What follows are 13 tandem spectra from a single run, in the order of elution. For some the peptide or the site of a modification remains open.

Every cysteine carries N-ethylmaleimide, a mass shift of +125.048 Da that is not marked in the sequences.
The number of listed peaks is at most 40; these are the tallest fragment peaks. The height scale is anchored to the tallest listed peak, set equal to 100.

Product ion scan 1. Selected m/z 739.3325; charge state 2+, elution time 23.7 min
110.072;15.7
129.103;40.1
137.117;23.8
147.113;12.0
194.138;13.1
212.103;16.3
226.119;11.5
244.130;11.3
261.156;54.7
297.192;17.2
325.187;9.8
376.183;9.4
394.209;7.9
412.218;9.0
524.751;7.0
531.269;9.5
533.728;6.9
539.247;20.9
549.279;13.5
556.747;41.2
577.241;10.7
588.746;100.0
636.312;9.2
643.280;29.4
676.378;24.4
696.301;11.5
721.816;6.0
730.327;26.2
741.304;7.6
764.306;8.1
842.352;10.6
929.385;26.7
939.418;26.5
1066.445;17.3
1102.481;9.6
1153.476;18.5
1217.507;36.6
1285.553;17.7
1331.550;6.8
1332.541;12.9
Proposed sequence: [Delta:H(2)C(2)]-AGGLSHSTSDYDNK (prob. 85%) or anything else (prob. 15%)
Modifications: an acetaldehyde adduct on the N-terminus
Calculated monoisotopic mass: 1476.6481 Da
Cleavages seen: 10 of 13
Protein: Sorting nexin (SH3PX1, Q9NCC3)
Marked peaks:
H immonium 110.072
y1-H2O+ 129.103
y1+ 147.113
b3+ 212.103
y2-NH3+ 244.130
y2+ 261.156
a4+ 297.192
b4+ 325.187
y3+ 376.183
b5-H2O+ 394.209
b5+ 412.218
b6-H2O+ 531.269
y9++ 533.728
y4+ 539.247
b6+ 549.279
y10++ 577.241
b7+ 636.312
p-H2O++ 730.327
y6+ 741.304
y7+ 842.352
y8+ 929.385
b10+ 939.418
y9+ 1066.445
b11+ 1102.481
y10+ 1153.476
b12+ 1217.507
b13+ 1331.550

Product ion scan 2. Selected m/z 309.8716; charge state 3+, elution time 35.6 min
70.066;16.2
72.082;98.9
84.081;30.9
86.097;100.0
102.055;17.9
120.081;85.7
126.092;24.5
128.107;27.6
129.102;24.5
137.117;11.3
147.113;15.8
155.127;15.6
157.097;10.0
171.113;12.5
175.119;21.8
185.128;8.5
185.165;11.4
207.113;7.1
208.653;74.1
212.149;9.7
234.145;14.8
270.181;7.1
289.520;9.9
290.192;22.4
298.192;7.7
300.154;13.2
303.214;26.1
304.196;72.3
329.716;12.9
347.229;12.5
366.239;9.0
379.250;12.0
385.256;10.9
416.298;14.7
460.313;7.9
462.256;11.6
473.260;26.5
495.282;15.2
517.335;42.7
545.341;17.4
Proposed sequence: [Acetyl]-KVIELKR (prob. 90%)
Modifications: acetylation on the N-terminus
Calculated monoisotopic mass: 926.5913 Da
Cleavages seen: 6 of 6
Protein: Chaperonin containing TCP1 subunit 6 (CCT6, Q9VXQ5)
Marked peaks:
V immonium 72.082
K-NH3 immonium 84.081
L/I immonium 86.097
E immonium 102.055
b1+ 171.113
y1+ 175.119
y3++ 208.653
b2+ 270.181
y2+ 303.214
p-NH3+++ 304.196
y5++ 329.716
b3-NH3+ 366.239
y6++ 379.250
y3+ 416.298
b4-NH3+ 495.282
y4+ 545.341

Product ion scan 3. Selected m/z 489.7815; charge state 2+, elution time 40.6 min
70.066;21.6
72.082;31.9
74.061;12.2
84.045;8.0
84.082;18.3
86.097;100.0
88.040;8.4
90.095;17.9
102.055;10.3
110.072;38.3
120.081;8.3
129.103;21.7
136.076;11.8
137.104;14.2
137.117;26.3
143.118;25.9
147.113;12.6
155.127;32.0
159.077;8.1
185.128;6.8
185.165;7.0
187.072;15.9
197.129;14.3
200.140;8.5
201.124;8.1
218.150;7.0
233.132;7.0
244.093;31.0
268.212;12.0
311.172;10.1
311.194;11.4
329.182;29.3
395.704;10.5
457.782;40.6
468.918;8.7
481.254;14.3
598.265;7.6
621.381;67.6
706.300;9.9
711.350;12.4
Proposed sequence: HM[Oxidation]EIAIIK[Label:13C(6)15N(2)] (prob. 35%) or anything else (prob. 65%)
Marked peaks:
E-H2O immonium 84.045
L/I immonium 86.097
E immonium 102.055
H immonium 110.072
y1-H2O+ 137.117
y1+ 155.127
y2+ 268.212
p-CH4SO++ 457.782
b5+ 598.265
b6+ 711.350

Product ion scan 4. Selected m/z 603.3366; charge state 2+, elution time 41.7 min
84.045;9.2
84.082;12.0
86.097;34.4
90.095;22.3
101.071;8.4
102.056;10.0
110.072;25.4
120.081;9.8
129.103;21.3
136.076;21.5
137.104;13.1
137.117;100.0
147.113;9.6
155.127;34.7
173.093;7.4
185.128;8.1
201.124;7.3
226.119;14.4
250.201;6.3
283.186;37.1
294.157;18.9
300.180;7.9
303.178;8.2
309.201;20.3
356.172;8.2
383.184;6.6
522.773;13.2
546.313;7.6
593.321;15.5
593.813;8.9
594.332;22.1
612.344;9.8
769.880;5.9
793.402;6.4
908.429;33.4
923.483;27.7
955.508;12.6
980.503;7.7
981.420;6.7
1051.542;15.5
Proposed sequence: AR[Label:13C(6)15N(4)]LQDLTDGAK[Label:13C(6)15N(2)] (prob. 60%) or anything else (prob. 40%)
Marked peaks:
Q-NH3 immonium 84.045
L/I immonium 86.097
Q immonium 101.071
y1-H2O+ 137.117
y1+ 155.127
y3+ 283.186
y6+ 612.344
b8+ 923.483
b9+ 980.503
b10+ 1051.542

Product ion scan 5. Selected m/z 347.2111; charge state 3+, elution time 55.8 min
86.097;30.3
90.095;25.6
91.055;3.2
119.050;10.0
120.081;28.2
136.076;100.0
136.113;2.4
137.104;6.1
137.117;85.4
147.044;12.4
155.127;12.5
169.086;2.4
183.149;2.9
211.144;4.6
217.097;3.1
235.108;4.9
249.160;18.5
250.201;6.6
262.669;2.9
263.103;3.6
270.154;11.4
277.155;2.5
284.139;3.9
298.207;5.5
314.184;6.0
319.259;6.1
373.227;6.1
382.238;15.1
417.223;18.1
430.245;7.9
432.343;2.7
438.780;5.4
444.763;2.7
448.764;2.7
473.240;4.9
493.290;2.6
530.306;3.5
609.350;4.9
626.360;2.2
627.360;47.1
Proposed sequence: YIK[Label:13C(6)15N(2)]PLFDK[Label:13C(6)15N(2)] (prob. 99%)
Modifications: a heavy SILAC label on K3 and a heavy SILAC label on K8
Calculated monoisotopic mass: 1038.6085 Da
Cleavages seen: 7 of 7
Protein: Dipeptidase B, isoform A (Dip-B, Q9VFQ9)
Marked peaks:
L/I immonium 86.097
F immonium 120.081
Y immonium 136.076
y1-H2O+ 137.117
y1+ 155.127
int PL-CO 183.149
int PL 211.144
int FD-CO 235.108
a2+ 249.160
int IK[Label:13C(6)15N(2)] 250.201
int FD 263.103
y2+ 270.154
b2+ 277.155
y5++ 314.184
y6++ 382.238
y3+ 417.223
y7++ 438.780
int PLFD 473.240
b4-NH3+ 493.290
y4+ 530.306
y5-H2O+ 609.350
y5+ 627.360

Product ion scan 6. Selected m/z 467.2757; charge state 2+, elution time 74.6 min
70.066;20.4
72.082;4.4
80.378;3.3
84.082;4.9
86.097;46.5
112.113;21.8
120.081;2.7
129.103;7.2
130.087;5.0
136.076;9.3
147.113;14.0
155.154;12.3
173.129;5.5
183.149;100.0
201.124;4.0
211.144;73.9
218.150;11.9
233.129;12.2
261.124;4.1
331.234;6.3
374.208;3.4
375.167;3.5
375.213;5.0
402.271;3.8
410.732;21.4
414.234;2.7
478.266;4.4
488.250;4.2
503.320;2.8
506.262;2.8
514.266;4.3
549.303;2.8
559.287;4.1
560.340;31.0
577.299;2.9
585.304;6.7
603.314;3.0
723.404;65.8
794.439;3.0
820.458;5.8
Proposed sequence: [Delta:H(2)C(2)]-LAYGTALAK (prob. 75%) or anything else (prob. 25%)
Marked peaks:
K-NH3 immonium 84.082
L/I immonium 86.097
a1+ 112.113
y1-H2O+ 129.103
y1-NH3+ 130.087
Y immonium 136.076
y1+ 147.113
a2+ 183.149
y2-NH3+ 201.124
b2+ 211.144
y2+ 218.150
y3+ 331.234
b3+ 374.208
y4+ 402.271
y5+ 503.320
b5-H2O+ 514.266
y6+ 560.340
b6-H2O+ 585.304
b6+ 603.314
y7+ 723.404
y8+ 794.439

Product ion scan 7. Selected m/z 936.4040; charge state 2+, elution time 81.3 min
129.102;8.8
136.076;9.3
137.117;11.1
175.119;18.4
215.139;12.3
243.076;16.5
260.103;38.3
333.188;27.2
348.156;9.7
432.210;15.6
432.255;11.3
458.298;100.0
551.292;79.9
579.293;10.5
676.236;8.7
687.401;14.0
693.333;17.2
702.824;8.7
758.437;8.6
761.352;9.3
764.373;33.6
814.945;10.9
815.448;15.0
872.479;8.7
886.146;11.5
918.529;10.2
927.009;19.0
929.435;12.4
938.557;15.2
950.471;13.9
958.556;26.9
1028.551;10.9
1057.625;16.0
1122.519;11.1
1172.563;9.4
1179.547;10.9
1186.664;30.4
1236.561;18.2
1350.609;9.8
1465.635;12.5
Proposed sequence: GW[Oxidation]FDNGGGDSVANM[Oxidation]VSAR (prob. 75%) or anything else (prob. 25%)
Marked peaks:
y1+ 175.119
b2+ 260.103
y3+ 333.188
y4+ 432.255
y5+ 579.293
b6-NH3+ 676.236
y6+ 693.333
y7+ 764.373
y9+ 950.471
y11+ 1122.519
y13-CH4SO+ 1172.563
y12+ 1179.547
y13+ 1236.561
y14+ 1350.609
y15+ 1465.635

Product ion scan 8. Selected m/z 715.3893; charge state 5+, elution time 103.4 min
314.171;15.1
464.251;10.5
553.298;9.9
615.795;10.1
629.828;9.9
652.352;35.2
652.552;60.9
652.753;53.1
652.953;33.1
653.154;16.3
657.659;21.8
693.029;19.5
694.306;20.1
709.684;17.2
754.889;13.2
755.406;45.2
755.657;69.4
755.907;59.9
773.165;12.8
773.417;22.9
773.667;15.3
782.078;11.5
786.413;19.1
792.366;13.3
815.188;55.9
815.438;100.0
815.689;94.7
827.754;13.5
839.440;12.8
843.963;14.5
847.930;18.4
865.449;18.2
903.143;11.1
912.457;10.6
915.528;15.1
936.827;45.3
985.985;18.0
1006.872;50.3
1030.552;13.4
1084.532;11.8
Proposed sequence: EALPAAPITLINQRPVAEDVHQEYPQTNSLKK isolated at M+2 (prob. 90%)
Modifications: none
Calculated monoisotopic mass: 3569.8842 Da
Cleavages seen: 9 of 31
Protein: Syndapin, isoform C (Synd, A0A0B4KH28)
Marked peaks:
b3+ 314.171
b5-H2O+ 464.251
b6+ 553.298
y29^5 652.352
y29^5 iso1 652.552
y29^5 iso2 652.753
y29^5 iso3 652.953
y13++ 786.413
y21+++ 827.754
y22+++ 865.449
y23+++ 903.143
y8+ 915.528
y24+++ 936.827
y26+++ 1006.872
y27+++ 1030.552

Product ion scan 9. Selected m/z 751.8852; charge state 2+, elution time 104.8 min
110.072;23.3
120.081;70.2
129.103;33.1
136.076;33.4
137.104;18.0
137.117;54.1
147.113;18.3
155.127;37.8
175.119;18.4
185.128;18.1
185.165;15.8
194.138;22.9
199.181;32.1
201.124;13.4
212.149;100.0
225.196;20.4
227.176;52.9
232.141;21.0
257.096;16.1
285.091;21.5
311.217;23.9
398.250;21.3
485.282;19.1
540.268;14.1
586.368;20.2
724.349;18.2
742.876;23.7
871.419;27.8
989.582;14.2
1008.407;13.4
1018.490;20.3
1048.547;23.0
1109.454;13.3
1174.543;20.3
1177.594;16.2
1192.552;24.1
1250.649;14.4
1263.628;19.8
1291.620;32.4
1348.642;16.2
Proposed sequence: AR[Label:13C(6)15N(4)]DLEEFFSSVGK[Label:13C(6)15N(2)] (prob. 99%)
Modifications: a heavy SILAC label on R2 and a heavy SILAC label on K13
Calculated monoisotopic mass: 1501.7532 Da
Cleavages seen: 7 of 12
Protein: Caper, isoform A (Caper, Q9VM49)
Marked peaks:
F immonium 120.081
y1-H2O+ 137.117
y1+ 155.127
y2-H2O+ 194.138
y2+ 212.149
y3+ 311.217
y4+ 398.250
y5+ 485.282
b6+ 724.349
p-H2O++ 742.876
b7+ 871.419
b8+ 1018.490
b10-H2O+ 1174.543
b10+ 1192.552
a11+ 1263.628
b11+ 1291.620
b12+ 1348.642

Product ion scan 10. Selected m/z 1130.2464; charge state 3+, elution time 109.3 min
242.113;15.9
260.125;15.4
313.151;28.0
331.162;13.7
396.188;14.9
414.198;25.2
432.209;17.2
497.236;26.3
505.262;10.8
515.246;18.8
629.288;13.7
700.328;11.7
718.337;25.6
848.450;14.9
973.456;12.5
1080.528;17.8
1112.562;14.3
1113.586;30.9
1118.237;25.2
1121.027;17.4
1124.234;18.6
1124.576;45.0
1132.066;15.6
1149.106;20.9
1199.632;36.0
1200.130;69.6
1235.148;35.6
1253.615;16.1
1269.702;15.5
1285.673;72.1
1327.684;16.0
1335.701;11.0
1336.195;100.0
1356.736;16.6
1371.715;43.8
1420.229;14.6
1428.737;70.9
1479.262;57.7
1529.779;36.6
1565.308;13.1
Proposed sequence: SATATTNATTATATTTNLTTHSPQQ[Deamidated]IALLSAAEK (prob. 45%) or SATATTNATTATATTTNLTTHSPQ[Deamidated]QIALLSAAEK (prob. 40%) or anything else (prob. 15%)
The fragments leave the site open.
Protein: Phosphotransferase (Hex-A, Q9W330)
Marked peaks, assuming the first:
b3-H2O+ 242.113
b3+ 260.125
b4-H2O+ 313.151
b4+ 331.162
b5-H2O+ 414.198
b5+ 432.209
y5+ 505.262
b6-H2O+ 515.246
b7-H2O+ 629.288
b8-H2O+ 700.328
b8+ 718.337
y16++ 848.450
b11-H2O+ 973.456
y21++ 1113.586
p-H2O+++ 1124.234
p-NH3+++ 1124.576
y22++ 1149.106
y23++ 1199.632
y23++ iso1 1200.130
y24++ 1235.148
y12+ 1269.702
y25++ 1285.673
y26-NH3++ 1327.684
y26++ 1336.195
y13+ 1356.736
y27++ 1371.715
y28-NH3++ 1420.229
y28++ 1428.737
y29++ 1479.262
y30++ 1529.779
y31++ 1565.308

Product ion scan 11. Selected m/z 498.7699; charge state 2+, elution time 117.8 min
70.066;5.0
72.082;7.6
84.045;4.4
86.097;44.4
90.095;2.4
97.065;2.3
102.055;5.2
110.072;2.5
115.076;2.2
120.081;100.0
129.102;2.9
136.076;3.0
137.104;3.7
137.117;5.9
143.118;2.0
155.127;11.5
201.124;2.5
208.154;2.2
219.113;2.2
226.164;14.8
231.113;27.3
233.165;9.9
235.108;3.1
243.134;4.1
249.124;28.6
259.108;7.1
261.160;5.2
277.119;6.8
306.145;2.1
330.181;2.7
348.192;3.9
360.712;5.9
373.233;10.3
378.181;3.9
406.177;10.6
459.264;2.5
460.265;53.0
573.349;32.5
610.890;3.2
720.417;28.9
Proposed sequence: EFFLSFAK[Label:13C(6)15N(2)] (prob. 99%)
Modifications: a heavy SILAC label on K8
Calculated monoisotopic mass: 995.5208 Da
Cleavages seen: 6 of 7
Protein: Brahma-associated protein of 60 kDa (Bap60, Q9VYG2)
Marked peaks:
E-H2O immonium 84.045
L/I immonium 86.097
a1+ 102.055
F immonium 120.081
y1-H2O+ 137.117
y1+ 155.127
int LS 201.124
y2-H2O+ 208.154
int FA 219.113
y2+ 226.164
int FL-CO 233.165
int SF 235.108
a2+ 249.124
b2-H2O+ 259.108
int FL 261.160
b2+ 277.119
int SFA 306.145
int FLS-H2O 330.181
int FLS 348.192
y6++ 360.712
y3+ 373.233
b3-H2O+ 406.177
y4+ 460.265
y5+ 573.349
y6+ 720.417

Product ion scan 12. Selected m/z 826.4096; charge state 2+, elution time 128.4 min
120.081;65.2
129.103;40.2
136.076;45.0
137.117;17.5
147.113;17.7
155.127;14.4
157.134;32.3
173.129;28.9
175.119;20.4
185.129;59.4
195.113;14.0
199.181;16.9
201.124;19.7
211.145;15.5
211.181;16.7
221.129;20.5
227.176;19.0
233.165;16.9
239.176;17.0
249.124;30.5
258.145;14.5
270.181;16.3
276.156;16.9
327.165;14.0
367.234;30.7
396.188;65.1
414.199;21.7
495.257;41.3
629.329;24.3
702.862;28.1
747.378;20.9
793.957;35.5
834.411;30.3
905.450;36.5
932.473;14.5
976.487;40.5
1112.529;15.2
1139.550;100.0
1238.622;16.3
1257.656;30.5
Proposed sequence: [Acetyl]-LGNSVYAASWSELGR (prob. 85%) or anything else (prob. 15%)
Modifications: acetylation on the N-terminus
Calculated monoisotopic mass: 1650.8002 Da
Cleavages seen: 6 of 14
Protein: Glutamate-rich WD repeat-containing protein 1 (l(2)09851, Q8SYL1)
Marked peaks:
Y immonium 136.076
y1+ 175.119
a2+ 185.129
b2-H2O+ 195.113
b3+ 327.165
b4-H2O+ 396.188
b4+ 414.199
b5-H2O+ 495.257
y7+ 834.411
y9+ 976.487
y10+ 1139.550
y11+ 1238.622

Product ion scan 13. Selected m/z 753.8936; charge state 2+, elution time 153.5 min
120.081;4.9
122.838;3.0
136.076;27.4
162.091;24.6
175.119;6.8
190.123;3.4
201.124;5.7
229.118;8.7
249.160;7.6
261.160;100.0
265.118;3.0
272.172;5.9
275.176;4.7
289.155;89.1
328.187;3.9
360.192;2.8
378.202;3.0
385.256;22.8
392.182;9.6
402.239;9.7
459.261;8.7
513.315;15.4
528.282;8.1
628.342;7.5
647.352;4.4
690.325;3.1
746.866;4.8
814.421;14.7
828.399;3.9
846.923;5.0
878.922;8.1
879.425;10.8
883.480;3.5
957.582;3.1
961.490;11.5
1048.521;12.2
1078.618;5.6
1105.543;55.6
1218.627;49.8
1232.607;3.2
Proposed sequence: [Delta:H(2)C(2)]-VYIGSFWDQPLR (prob. 75%) or anything else (prob. 25%)
Marked peaks:
F immonium 120.081
Y immonium 136.076
y1+ 175.119
a2+ 261.160
b2+ 289.155
y3+ 385.256
b3+ 402.239
b4+ 459.261
y4+ 513.315
b5-H2O+ 528.282
y5+ 628.342
y6+ 814.421
y7+ 961.490
y8+ 1048.521
y9+ 1105.543
y10+ 1218.627

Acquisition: Material from Drosophila melanogaster was analysed. The sample: strain: S2R+; material: cells; silac mix: Hakai knockdown (heavy) vs lacZ control knockdown (light), forward. Peptides were generated by digestion with trypsin. Data were collected with HCD fragmentation on Q Exactive Plus.